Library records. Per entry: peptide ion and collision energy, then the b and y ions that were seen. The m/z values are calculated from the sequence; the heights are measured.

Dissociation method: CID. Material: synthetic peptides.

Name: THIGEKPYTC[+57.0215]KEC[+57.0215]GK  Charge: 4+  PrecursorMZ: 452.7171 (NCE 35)
'147.113' '5' = y1; '204.134' '15' = y2;
'205.113' '4' = b4++; '222.790' '10' = b6+++;
'239.114' '194' = b2; '247.107' '5' = y4++;
'255.141' '1' = b7+++; '261.116' '13' = y6+++;
'309.496' '4' = b8+++; '311.155' '11' = y5++;
'333.682' '27' = b6++; '343.178' '6' = b9+++;
'349.153' '7' = y8+++; '352.198' '104' = b3;
'364.165' '37' = y3; '381.504' '342' = y9+++;
'391.170' '61' = y6++; '396.522' '20' = b10+++;
'409.219' '40' = b4; '424.202' '49' = y10+++;
'441.694' '148' = y7++; '463.740' '21' = b8++;
'467.216' '14' = y11+++; '482.234' '12' = b12+++;
'486.223' '213' = y12+++; '493.208' '77' = y4;
'514.264' '44' = b9++; '523.226' '61' = y8++;
'523.918' '999' = y13+++; '538.262' '104' = b5;
'554.585' '41' = b14+++; '569.604' '163' = y14+++;
'571.752' '481' = y9++; '594.279' '44' = b10++;
'621.302' '43' = y5; '635.800' '46' = y10++;
'658.327' '18' = b11++; '666.357' '36' = b6;
'700.321' '18' = y11++; '722.848' '5' = b12++;
'728.832' '96' = y12++; '763.410' '4' = b7;
'781.333' '10' = y6; '831.374' '1' = b14++;
'882.381' '11' = y7; '926.473' '1' = b8;
'1027.521' '1' = b9; '1045.444' '2' = y8;
'1142.497' '4' = y9

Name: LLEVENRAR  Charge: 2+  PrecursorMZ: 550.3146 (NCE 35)
'175.119' '143' = y1; '227.175' '292' = b2;
'246.156' '135' = y2; '258.654' '383' = y4++;
'323.175' '29' = y5++; '356.218' '222' = b3;
'372.709' '999' = y6++; '402.257' '40' = y3;
'427.740' '46' = b7++; '437.230' '319' = y7++;
'455.286' '65' = b4; '463.259' '17' = b8++;
'493.773' '384' = y8++; '516.300' '484' = y4;
'584.329' '46' = b5; '645.343' '133' = y5;
'698.372' '13' = b6; '744.411' '120' = y6;
'854.473' '195' = b7; '873.454' '156' = y7;
'925.510' '308' = b8; '986.538' '16' = y8

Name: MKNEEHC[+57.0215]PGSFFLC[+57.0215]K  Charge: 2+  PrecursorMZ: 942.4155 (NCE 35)
'307.143' '270' = y2; '374.186' '56' = b3;
'420.228' '186' = y3; '465.184' '11' = b7++;
'478.239' '14' = y8++; '503.228' '61' = b4;
'542.221' '13' = b9++; '558.254' '14' = y9++;
'567.296' '278' = y4; '626.784' '23' = y10++;
'632.271' '183' = b5; '659.271' '28' = b11++;
'691.305' '32' = y11++; '714.364' '186' = y5;
'732.805' '34' = b12++; '769.330' '664' = b6;
'801.396' '118' = y6; '812.848' '161' = y13++;
'858.418' '110' = y7; '876.895' '31' = y14++;
'929.360' '955' = b7; '955.471' '999' = y8;
'1026.413' '44' = b8; '1083.435' '57' = b9;
'1115.501' '499' = y9; '1170.467' '101' = b10;
'1252.560' '359' = y10; '1317.535' '126' = b11;
'1381.603' '92' = y11; '1464.604' '111' = b12;
'1510.645' '32' = y12; '1577.688' '126' = b13;
'1624.688' '11' = y13; '1737.718' '3' = b14;
'1752.783' '2' = y14

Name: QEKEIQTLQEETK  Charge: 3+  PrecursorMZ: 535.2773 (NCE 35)
'189.105' '2' = y3++; '248.160' '335' = y2;
'253.626' '6' = y4++; '258.108' '34' = b2;
'258.127' '34' = b4++; '314.669' '35' = b5++;
'317.656' '29' = y5++; '374.198' '126' = y6++;
'377.203' '73' = y3; '378.698' '132' = b6++;
'386.203' '8' = b3; '424.722' '154' = y7++;
'429.222' '88' = b7++; '485.764' '157' = b8++;
'488.751' '117' = y8++; '506.246' '300' = y4;
'515.246' '93' = b4; '545.293' '25' = y9++;
'549.793' '38' = b9++; '614.314' '159' = b10++;
'628.330' '95' = b5; '634.304' '999' = y5;
'673.862' '170' = y11++; '678.836' '153' = b11++;
'729.360' '126' = b12++; '738.383' '99' = y12++;
'747.388' '360' = y6; '756.389' '58' = b6;
'848.436' '643' = y7; '857.436' '45' = b7;
'970.520' '24' = b8; '976.495' '17' = y8;
'1089.579' '2' = y9; '1098.579' '2' = b9;
'1218.621' '2' = y10; '1227.622' '1' = b10

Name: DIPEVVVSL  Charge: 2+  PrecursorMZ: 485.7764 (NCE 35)
'219.134' '202' = y2; '229.118' '75' = b2;
'318.202' '405' = y3; '326.171' '13' = b3;
'417.271' '146' = y4; '455.214' '228' = b4;
'516.339' '11' = y5; '554.282' '207' = b5;
'645.382' '6' = y6; '653.350' '999' = b6;
'742.435' '175' = y7; '752.419' '337' = b7;
'839.451' '93' = b8; '855.519' '3' = y8

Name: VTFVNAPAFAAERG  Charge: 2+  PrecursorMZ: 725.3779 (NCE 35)
'232.140' '9' = y2; '348.192' '46' = b3;
'361.183' '39' = y3; '361.185' '39' = y7++;
'409.711' '6' = y8++; '432.220' '105' = y4;
'445.230' '13' = y9++; '447.260' '87' = b4;
'502.251' '9' = y10++; '503.257' '100' = y5;
'551.786' '13' = y11++; '561.303' '57' = b5;
'625.320' '143' = y12++; '632.340' '259' = b6;
'650.326' '171' = y6; '675.844' '27' = y13++;
'687.862' '66' = b13++; '721.363' '1' = y7;
'800.430' '30' = b8; '818.416' '999' = y8;
'889.453' '268' = y9; '947.499' '43' = b9;
'1003.496' '500' = y10; '1018.536' '38' = b10;
'1089.573' '14' = b11; '1102.564' '105' = y11;
'1218.615' '13' = b12; '1249.632' '31' = y12;
'1350.680' '1' = y13

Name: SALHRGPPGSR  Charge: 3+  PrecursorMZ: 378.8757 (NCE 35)
'159.076' '95' = b2; '160.090' '5' = y3++;
'175.119' '11' = y1; '205.113' '1' = b4++;
'208.616' '3' = y4++; '257.143' '40' = y5++;
'262.151' '4' = y2; '272.160' '32' = b3;
'283.164' '33' = b5++; '285.653' '10' = y6++;
'311.675' '43' = b6++; '319.172' '20' = y3;
'360.201' '53' = b7++; '363.704' '243' = y7++;
'408.727' '9' = b8++; '409.219' '32' = b4;
'416.225' '141' = y4; '432.233' '796' = y8++;
'437.238' '7' = b9++; '488.775' '999' = y9++;
'513.278' '27' = y5; '524.294' '52' = y10++;
'565.320' '7' = b5; '570.299' '26' = y6;
'622.342' '24' = b6; '719.395' '1' = b7;
'873.469' '1' = b9

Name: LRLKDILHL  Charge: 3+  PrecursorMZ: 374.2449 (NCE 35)
'132.102' '43' = y1; '135.084' '1' = y2++;
'135.600' '1' = b2++; '191.626' '1' = y3++;
'192.142' '1' = b3++; '248.168' '12' = y4++;
'256.189' '40' = b4++; '269.161' '68' = y2;
'270.192' '80' = b2; '305.682' '10' = y5++;
'313.703' '178' = b5++; '382.245' '105' = y3;
'383.277' '58' = b3; '426.787' '66' = b7++;
'495.316' '999' = b8++; '495.329' '999' = y4;
'504.322' '167' = y8++; '511.371' '99' = b4;
'610.356' '95' = y5; '626.398' '26' = b5;
'738.451' '2' = y6; '739.482' '8' = b6;
'852.567' '6' = b7

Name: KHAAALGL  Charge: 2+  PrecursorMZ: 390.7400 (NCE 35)
'132.102' '129' = y1; '189.123' '502' = y2;
'240.140' '3' = b5++; '266.161' '112' = b2;
'296.682' '133' = b6++; '302.207' '218' = y3;
'325.193' '276' = b7++; '337.198' '219' = b3;
'373.245' '325' = y4; '408.235' '120' = b4;
'444.282' '168' = y5; '479.272' '240' = b5;
'515.319' '110' = y6; '592.357' '999' = b6;
'649.378' '358' = b7; '652.378' '26' = y7

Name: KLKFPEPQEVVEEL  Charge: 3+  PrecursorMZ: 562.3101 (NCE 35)
'242.186' '4' = b2; '259.178' '15' = b4++;
'261.145' '17' = y2; '370.281' '2' = b3;
'372.226' '24' = b6++; '390.187' '21' = y3;
'420.753' '2' = b7++; '484.782' '9' = b8++;
'489.255' '18' = y4; '517.350' '9' = b4;
'549.303' '13' = b9++; '588.324' '2' = y5;
'598.837' '71' = b10++; '614.402' '2' = b5;
'648.372' '204' = b11++; '712.893' '328' = b12++;
'717.367' '4' = y6; '722.372' '9' = y12++;
'743.445' '9' = b6; '777.414' '999' = b13++;
'778.914' '359' = y13++; '840.498' '1' = b7;
'845.425' '3' = y7; '942.478' '2' = y8;
'968.556' '1' = b8; '1071.520' '1' = y9;
'1097.599' '1' = b9; '1168.573' '1' = y10;
'1196.667' '1' = b10

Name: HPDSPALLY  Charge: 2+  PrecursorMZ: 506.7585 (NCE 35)
'182.081' '220' = y1; '219.093' '3' = b4++;
'235.119' '7' = b2; '295.165' '173' = y2;
'303.138' '6' = b6++; '350.146' '3' = b3;
'359.680' '81' = b7++; '408.249' '18' = y3;
'416.222' '999' = b8++; '437.178' '9' = b4;
'479.286' '11' = y4; '534.231' '1' = b5;
'576.339' '7' = y5; '605.268' '28' = b6;
'663.371' '1' = y6; '718.352' '407' = b7;
'778.398' '1' = y7; '831.436' '535' = b8;
'875.451' '1' = y8

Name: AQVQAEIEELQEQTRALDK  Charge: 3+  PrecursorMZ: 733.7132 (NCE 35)
'262.140' '4' = y2; '299.171' '67' = b3;
'352.208' '2' = y6++; '375.224' '2' = y3;
'427.230' '14' = b4; '446.261' '2' = y4;
'480.759' '23' = y8++; '498.267' '35' = b5;
'544.788' '14' = y9++; '601.330' '24' = y10++;
'602.362' '6' = y5; '627.310' '25' = b6;
'703.410' '15' = y6; '740.394' '5' = b7;
'831.468' '10' = y7; '851.436' '255' = y14++;
'869.436' '8' = b8; '886.955' '542' = y15++;
'912.958' '11' = b16++; '950.984' '999' = y16++;
'960.511' '7' = y8; '998.479' '8' = b9;
'1027.013' '7' = b18++; '1064.548' '2' = y18++;
'1088.569' '4' = y9; '1111.563' '6' = b10;
'1201.654' '1' = y10; '1239.622' '2' = b11;
'1368.664' '1' = b12

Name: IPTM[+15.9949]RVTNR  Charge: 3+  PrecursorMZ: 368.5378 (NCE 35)
'145.085' '1' = y2++; '175.119' '30' = y1;
'211.144' '35' = b2; '245.143' '7' = y4++;
'289.162' '6' = y2; '308.168' '15' = b5++;
'312.192' '11' = b3; '323.193' '23' = y5++;
'390.210' '15' = y3; '396.711' '15' = y6++;
'408.226' '13' = b7++; '447.235' '191' = y7++;
'459.227' '31' = b4; '465.247' '49' = b8++;
'489.278' '10' = y4; '495.761' '999' = y8++;
'645.379' '1' = y5; '714.397' '1' = b6;
'792.414' '1' = y6; '815.444' '1' = b7

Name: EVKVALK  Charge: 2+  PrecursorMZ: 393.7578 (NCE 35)
'147.113' '458' = y1; '229.118' '119' = b2;
'260.197' '485' = y2; '264.163' '35' = b5++;
'279.702' '112' = y5++; '320.705' '231' = b6++;
'329.237' '999' = y6++; '331.234' '629' = y3;
'357.213' '134' = b3; '430.302' '286' = y4;
'456.282' '94' = b4; '527.319' '99' = b5;
'558.397' '417' = y5; '640.403' '380' = b6;
'657.466' '110' = y6